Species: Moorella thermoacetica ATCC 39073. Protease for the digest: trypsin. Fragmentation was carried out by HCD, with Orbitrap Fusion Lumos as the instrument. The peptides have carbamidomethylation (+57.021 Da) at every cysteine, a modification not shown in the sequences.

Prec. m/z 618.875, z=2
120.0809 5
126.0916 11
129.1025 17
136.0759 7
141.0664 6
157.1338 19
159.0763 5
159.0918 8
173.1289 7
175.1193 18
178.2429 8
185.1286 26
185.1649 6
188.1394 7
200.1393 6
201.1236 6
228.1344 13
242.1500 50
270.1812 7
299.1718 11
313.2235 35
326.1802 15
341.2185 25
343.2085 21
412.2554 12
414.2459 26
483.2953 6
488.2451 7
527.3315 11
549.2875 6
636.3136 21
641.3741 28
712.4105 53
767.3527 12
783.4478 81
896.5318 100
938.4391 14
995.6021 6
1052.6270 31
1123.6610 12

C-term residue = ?
R (arginine).

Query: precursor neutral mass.
1235.735 Da = 2 × (m/z − 1.00728).

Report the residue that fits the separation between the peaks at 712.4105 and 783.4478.
The difference is 71.0373, which corresponds to alanine (A), residue mass 71.0371.

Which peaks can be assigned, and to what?
mz,ion
157.1338,a2
175.1193,y1
185.1286,b2
200.1393,int. NI-CO
228.1344,int. NI
242.1500,b3
270.1812,int. GVL
299.1718,int. ANI
313.2235,a4
326.1802,y3-NH3
341.2185,b4
343.2085,y3
414.2459,y4
527.3315,y5
641.3741,y6
712.4105,y7
783.4478,y8
896.5318,y9
995.6021,y10
1052.6270,y11
1123.6610,y12

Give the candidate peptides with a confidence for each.
IAGVLAANIAPAR
How sure: 99%
Close rivals: none in contention

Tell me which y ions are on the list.
y1, y3, y4, y5, y6, y7, y8, y9, y10, y11 and y12.